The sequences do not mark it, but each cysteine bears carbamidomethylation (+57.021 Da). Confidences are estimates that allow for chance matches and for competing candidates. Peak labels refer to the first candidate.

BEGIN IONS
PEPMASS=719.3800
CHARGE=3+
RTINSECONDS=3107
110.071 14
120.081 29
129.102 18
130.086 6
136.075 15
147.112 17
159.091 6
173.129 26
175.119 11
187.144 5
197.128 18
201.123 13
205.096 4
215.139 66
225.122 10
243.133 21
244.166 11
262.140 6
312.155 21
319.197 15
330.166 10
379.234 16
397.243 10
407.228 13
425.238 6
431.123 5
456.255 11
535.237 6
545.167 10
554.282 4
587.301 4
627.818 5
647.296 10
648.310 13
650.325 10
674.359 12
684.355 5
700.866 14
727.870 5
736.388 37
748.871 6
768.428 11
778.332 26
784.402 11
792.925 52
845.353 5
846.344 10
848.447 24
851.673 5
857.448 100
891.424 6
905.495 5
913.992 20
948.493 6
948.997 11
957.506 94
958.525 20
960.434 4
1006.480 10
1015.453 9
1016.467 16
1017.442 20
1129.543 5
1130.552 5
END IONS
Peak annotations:
- 147.112: y1+
- 319.197: y3+
- 456.255: y4+
- 674.359: y6+
- 587.301: y10++
- 700.866: y12++
- 736.388: y13++
- 792.925: y14++
- 857.448: y15++
- 913.992: y16++
- 957.506: y17++
- 243.133: b2+
- 330.166: b3+
- 129.102: y1-H2O+
- 130.086: y1-NH3+
- 201.123: y2-NH3+
- 727.870: y13-NH3++
- 848.447: y15-H2O++
- 948.493: y17-H2O++
- 948.997: y17-NH3++
- 225.122: b2-H2O+
- 312.155: b3-H2O+
- 425.238: b4-H2O+
- 554.282: b5-H2O+
- 215.139: a2+
- 110.071: immonium H
- 120.081: immonium F
Sequence: ELSIELANIRDEVAFHTAK - 99%
Chemical formula: C95H154N26O31
Calculated mass: 2155.1273 Da
Cleavages seen: 11 of 18
Measured neutral mass: 2155.118 Da
Stretches of unproven order: E1-L2, N8-I9, R10-V13, A14-F15, T17-A18

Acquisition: Derived from Homo sapiens. Cleaved with trypsin. MS2 fragmentation method: HCD.